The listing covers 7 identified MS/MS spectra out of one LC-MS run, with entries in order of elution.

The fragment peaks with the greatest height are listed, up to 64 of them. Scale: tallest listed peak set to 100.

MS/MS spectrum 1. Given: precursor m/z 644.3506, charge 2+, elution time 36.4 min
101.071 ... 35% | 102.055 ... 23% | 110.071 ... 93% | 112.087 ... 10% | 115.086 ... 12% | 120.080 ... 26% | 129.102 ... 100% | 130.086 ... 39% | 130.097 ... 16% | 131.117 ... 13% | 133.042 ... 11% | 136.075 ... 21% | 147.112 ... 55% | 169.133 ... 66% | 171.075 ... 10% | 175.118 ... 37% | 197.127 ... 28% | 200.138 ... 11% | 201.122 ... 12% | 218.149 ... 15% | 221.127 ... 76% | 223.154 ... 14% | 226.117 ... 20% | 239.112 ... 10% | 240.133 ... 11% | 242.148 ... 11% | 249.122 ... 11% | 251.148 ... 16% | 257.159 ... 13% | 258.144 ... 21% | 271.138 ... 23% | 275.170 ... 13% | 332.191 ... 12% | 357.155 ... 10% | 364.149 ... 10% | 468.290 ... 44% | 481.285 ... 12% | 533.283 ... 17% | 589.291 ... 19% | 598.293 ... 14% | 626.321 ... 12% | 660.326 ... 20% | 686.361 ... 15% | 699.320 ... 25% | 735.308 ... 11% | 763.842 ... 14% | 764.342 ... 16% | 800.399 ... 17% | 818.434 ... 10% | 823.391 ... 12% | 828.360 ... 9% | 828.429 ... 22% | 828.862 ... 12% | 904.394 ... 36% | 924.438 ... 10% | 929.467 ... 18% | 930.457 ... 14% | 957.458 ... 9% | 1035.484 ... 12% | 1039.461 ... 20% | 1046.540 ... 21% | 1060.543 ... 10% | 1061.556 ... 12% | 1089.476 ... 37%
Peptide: LQDLTDRDLAK [0.90]
PTMs: none; Bonds covered: 5 of 10
Fragment assignments: 101.071 is imm. Q, 112.087 is imm. R-NH3, 129.102 is y1-H2O, 130.086 is y1-NH3, 147.112 is y1, 200.138 is y2-H2O, 201.122 is y2-NH3, 218.149 is y2, 242.148 is b2, 818.434 is y7, 929.467 is a8, 957.458 is b8, 1046.540 is y9

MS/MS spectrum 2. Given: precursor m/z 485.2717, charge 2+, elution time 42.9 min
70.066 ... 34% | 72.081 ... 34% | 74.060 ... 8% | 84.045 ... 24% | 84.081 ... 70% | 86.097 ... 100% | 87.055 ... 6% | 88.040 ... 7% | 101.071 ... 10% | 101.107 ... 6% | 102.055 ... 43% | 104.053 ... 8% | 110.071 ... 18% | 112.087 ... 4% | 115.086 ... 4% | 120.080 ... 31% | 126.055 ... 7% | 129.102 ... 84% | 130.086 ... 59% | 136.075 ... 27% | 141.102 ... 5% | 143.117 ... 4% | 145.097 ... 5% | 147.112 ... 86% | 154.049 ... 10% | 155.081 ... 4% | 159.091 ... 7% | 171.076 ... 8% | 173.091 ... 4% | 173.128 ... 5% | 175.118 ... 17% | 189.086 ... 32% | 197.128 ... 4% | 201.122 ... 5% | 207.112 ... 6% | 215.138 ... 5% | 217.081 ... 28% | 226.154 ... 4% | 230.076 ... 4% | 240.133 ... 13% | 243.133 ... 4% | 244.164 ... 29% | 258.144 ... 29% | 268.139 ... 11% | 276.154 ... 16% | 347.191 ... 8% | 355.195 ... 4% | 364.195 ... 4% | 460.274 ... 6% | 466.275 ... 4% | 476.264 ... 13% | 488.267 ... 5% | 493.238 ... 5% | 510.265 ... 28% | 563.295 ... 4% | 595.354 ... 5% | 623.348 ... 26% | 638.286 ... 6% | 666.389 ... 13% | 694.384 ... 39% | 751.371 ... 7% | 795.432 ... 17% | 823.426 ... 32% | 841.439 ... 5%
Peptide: [Gln->pyro-Glu]-QRLELAEK [0.99]
PTMs: cyclisation to pyroglutamate on the N-terminus; Bonds covered: 5 of 7
Fragment assignments: 84.045 is a1, 84.081 is imm. K-NH3, 86.097 is imm. L/I, 101.071 is imm. Q, 101.107 is imm. K, 102.055 is imm. E, 112.087 is imm. R-NH3, 129.102 is y1-H2O, 130.086 is y1-NH3, 147.112 is y1, 215.138 is internal-LE-CO, 243.133 is internal-LE, 258.144 is y2-H2O, 268.139 is b2, 276.154 is y2, 347.191 is y3, 364.195 is b3-NH3, 460.274 is y4, 476.264 is parent-H2O(2+), 493.238 is b4-NH3, 510.265 is b4, 595.354 is a5, 623.348 is b5, 666.389 is a6, 694.384 is b6, 795.432 is a7, 823.426 is b7

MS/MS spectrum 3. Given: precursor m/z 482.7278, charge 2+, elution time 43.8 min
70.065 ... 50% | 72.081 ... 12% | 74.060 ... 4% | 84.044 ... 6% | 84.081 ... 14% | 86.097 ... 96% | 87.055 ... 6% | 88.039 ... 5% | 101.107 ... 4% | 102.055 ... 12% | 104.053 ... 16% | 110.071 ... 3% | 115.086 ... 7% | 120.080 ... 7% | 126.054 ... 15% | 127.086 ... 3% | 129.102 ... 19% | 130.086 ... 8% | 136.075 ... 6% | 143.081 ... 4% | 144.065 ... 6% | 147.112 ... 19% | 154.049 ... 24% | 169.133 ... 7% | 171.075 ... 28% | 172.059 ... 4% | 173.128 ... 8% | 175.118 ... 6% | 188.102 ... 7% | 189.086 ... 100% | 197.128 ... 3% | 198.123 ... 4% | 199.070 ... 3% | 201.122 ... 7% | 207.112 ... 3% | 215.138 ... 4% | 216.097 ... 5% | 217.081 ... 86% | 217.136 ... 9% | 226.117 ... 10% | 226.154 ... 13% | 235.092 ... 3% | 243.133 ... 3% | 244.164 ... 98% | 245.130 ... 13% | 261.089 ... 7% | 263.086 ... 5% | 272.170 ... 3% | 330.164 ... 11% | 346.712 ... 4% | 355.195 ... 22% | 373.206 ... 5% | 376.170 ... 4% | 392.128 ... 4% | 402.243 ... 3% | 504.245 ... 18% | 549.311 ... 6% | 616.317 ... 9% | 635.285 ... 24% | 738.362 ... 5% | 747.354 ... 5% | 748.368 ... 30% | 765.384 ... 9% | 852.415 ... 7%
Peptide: SELMMEPK [0.99]
PTMs: none; Bonds covered: 6 of 7
Fragment assignments: 70.065 is imm. P, 84.044 is imm. E-H2O, 84.081 is imm. K-NH3, 86.097 is imm. L/I, 101.107 is imm. K, 102.055 is imm. E, 104.053 is imm. M, 129.102 is y1-H2O, 130.086 is y1-NH3, 147.112 is y1, 189.086 is a2, 199.070 is b2-H2O, 215.138 is internal-EL-CO, 217.081 is b2, 217.136 is internal-LM-CO, 226.154 is y2-H2O, 235.092 is internal-MM-CO, 243.133 is internal-EL, 244.164 is y2, 245.130 is internal-LM, 261.089 is internal-ME, 263.086 is internal-MM, 330.164 is b3, 355.195 is y3-H2O, 373.206 is y3, 376.170 is internal-LMM, 392.128 is internal-MME, 504.245 is y4, 635.285 is y5, 748.368 is y6

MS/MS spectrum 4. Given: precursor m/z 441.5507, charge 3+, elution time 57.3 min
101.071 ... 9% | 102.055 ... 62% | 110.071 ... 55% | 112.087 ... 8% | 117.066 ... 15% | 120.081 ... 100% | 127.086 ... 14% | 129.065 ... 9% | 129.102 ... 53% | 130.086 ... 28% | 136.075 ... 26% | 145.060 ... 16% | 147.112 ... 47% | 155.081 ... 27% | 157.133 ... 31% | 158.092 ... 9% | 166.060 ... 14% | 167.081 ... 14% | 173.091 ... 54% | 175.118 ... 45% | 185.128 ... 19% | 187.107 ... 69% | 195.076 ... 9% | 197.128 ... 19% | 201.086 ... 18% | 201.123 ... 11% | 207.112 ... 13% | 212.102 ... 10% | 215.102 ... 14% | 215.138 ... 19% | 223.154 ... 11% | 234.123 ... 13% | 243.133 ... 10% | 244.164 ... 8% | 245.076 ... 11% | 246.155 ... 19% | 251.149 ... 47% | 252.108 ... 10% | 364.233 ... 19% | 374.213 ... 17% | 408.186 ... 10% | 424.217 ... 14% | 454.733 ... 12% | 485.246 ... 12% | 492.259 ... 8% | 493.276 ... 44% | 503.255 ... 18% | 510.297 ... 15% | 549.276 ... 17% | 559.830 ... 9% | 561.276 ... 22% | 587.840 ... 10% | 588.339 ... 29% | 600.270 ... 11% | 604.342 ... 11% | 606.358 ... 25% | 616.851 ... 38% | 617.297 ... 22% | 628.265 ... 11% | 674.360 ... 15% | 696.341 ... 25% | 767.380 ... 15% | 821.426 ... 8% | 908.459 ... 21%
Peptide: AEDVSFLHNYK [0.99]
PTMs: none; Bonds covered: 7 of 10
Fragment assignments: 102.055 is imm. E, 110.071 is imm. H, 120.081 is imm. F, 129.102 is y1-H2O, 130.086 is y1-NH3, 136.075 is imm. Y, 147.112 is y1, 173.091 is a2, 201.086 is b2, 424.217 is y3, 454.733 is y7(2+), 485.246 is internal-SFLH, 561.276 is y4, 617.297 is y10-H2O(2+), 674.360 is y5, 821.426 is y6, 908.459 is y7

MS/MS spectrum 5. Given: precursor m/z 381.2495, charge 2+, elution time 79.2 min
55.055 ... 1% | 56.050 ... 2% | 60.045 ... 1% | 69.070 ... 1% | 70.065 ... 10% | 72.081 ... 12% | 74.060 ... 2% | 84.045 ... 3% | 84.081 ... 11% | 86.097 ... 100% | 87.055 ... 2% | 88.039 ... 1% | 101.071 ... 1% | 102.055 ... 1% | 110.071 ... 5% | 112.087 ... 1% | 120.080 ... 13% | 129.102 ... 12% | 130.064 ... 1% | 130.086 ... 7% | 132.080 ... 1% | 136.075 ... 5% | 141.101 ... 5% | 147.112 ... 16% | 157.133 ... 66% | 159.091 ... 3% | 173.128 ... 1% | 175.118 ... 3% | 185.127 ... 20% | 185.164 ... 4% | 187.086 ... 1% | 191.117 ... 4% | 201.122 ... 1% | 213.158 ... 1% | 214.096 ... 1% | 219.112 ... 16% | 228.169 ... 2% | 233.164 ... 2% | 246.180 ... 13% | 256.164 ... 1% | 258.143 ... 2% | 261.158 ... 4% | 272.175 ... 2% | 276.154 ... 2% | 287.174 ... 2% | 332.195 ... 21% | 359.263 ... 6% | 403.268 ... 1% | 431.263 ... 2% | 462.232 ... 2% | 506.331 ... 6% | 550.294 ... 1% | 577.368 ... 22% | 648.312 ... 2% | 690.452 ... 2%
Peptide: ALAFLVK [0.99]
PTMs: none; Bonds covered: 6 of 6
Fragment assignments: 72.081 is imm. V, 84.081 is imm. K-NH3, 86.097 is imm. L/I, 120.080 is imm. F, 129.102 is y1-H2O, 130.086 is y1-NH3, 147.112 is y1, 157.133 is a2, 185.127 is b2, 185.164 is internal-LV-CO, 191.117 is internal-AF-CO, 213.158 is internal-LV, 219.112 is internal-AF, 228.169 is a3, 233.164 is internal-FL-CO, 246.180 is y2, 256.164 is b3, 261.158 is internal-FL, 332.195 is internal-LAF, 359.263 is y3, 431.263 is internal-AFLV, 506.331 is y4, 577.368 is y5, 690.452 is y6

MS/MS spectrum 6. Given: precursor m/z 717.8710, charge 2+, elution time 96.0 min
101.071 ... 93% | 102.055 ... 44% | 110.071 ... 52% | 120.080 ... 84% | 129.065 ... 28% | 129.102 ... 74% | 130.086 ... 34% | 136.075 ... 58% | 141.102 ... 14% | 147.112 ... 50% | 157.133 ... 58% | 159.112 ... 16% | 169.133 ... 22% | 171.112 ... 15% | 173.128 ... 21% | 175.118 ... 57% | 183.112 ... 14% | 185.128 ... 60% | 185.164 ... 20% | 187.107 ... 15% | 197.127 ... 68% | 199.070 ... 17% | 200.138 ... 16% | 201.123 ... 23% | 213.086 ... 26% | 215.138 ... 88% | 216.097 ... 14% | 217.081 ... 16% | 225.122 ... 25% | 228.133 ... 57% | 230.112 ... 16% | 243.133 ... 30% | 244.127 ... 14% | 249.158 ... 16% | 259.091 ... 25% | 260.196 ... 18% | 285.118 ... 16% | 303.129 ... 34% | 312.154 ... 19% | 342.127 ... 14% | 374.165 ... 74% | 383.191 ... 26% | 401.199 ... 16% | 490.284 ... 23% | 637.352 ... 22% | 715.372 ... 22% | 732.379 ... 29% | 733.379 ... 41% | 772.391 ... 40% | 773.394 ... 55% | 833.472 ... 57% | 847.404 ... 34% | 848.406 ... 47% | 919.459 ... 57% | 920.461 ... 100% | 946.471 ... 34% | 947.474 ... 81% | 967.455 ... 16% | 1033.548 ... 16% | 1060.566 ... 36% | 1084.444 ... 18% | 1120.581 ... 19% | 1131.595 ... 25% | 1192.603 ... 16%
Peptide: EIEETPVFTELK [0.99]
PTMs: none; Bonds covered: 6 of 11
Fragment assignments: 102.055 is a1, 120.080 is imm. F, 129.102 is y1-H2O, 130.086 is y1-NH3, 147.112 is y1, 215.138 is a2, 225.122 is b2-H2O, 243.133 is b2, 260.196 is y2, 490.284 is y4, 637.352 is y5, 833.472 is y7, 1192.603 is y10

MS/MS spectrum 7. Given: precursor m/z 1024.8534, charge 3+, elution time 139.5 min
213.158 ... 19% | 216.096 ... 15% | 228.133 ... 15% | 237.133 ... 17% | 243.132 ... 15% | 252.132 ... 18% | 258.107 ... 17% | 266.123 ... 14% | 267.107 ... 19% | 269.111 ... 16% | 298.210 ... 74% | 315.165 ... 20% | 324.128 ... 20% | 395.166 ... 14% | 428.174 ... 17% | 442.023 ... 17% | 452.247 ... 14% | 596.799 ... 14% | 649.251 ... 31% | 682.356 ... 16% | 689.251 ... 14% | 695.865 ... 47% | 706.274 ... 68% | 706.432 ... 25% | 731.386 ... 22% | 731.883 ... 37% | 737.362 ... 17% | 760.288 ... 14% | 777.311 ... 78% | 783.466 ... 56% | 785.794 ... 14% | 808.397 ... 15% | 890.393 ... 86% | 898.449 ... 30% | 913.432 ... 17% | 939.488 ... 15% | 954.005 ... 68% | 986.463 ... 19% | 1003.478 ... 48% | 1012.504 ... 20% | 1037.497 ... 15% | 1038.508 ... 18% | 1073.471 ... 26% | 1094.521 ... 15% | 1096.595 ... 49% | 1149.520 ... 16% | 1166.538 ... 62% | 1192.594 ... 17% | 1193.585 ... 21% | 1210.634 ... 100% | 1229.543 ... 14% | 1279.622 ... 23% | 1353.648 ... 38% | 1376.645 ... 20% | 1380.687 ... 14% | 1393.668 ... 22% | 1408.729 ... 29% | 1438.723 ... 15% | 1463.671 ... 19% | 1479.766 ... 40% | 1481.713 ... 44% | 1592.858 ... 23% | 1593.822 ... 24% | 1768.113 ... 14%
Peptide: VVVLESRPTDNPTALSNLYILAGHENSY [0.90]
PTMs: none; Bonds covered: 16 of 27
Fragment assignments: 213.158 is internal-VL, 228.133 is internal-NL, 243.132 is internal-LE, 266.123 is internal-AGH, 267.107 is internal-HE, 269.111 is y2, 298.210 is b3, 315.165 is internal-LSN, 324.128 is internal-GHE, 395.166 is internal-AGHE, 428.174 is internal-PTDN, 649.251 is y5, 689.251 is y6-NH3, 695.865 is b13-H2O(2+), 706.274 is y6, 731.386 is b14-H2O(2+), 731.883 is b14-H2O(2+) M+1, 760.288 is y7-NH3, 777.311 is y7, 783.466 is b7, 890.393 is y8, 954.005 is b18(2+), 1003.478 is y9, 1037.497 is y19-H2O(2+), 1096.595 is b10, 1149.520 is y10-NH3, 1166.538 is y10, 1210.634 is b11, 1279.622 is y11, 1376.645 is y12-NH3, 1393.668 is y12, 1408.729 is b13, 1463.671 is y13-NH3, 1479.766 is b14, 1592.858 is b15

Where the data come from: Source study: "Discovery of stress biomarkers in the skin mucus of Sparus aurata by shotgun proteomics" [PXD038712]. The sample is from Sparus aurata. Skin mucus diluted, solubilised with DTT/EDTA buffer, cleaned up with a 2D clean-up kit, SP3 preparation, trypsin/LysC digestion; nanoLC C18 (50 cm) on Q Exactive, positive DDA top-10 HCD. Sample conditions: material: skin mucus; treatment: hypoxia. The enzyme used for digestion was trypsin. The data come from Q Exactive.